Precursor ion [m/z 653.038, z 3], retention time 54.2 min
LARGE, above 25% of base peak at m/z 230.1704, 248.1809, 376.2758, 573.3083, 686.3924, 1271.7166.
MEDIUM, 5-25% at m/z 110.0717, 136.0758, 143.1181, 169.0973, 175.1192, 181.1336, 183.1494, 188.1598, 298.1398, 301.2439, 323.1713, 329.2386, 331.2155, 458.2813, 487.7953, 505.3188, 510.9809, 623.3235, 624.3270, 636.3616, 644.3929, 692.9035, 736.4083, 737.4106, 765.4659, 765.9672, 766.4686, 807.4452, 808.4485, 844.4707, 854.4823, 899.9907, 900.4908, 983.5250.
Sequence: (tmt)-VEDIPAEIAEREK(tmt)
Posterior probability: 0.99
Other possibilities: none in contention
PTMs: a TMT 6/10/11-plex tag on the N-terminus and a TMT 6/10/11-plex tag on K13; Theoretical neutral mass: 1956.0934 Da; Cleavages seen: 9 of 12; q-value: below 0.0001
Fragment annotation:
169.0973  PA internal
230.1704  whole tag
298.1398  PAE internal
301.2439  a1
329.2386  b1
331.2155  y3++
376.2758  y1
458.2813  b2
487.7953  y6++
505.3188  y2
573.3083  b3
636.3616  y9++
644.3929  y3-NH3
686.3924  b4
692.9035  y10++
844.4707  y5-NH3
854.4823  b6
983.5250  b7
1271.7166  y9

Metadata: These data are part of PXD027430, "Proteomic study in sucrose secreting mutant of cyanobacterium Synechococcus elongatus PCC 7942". The sample derives from Synechococcus elongatus PCC 7942 = FACHB-805. Recorded for this sample: strain: PCC 7942. The protease here was trypsin. Note that the instrument was Q Exactive HF.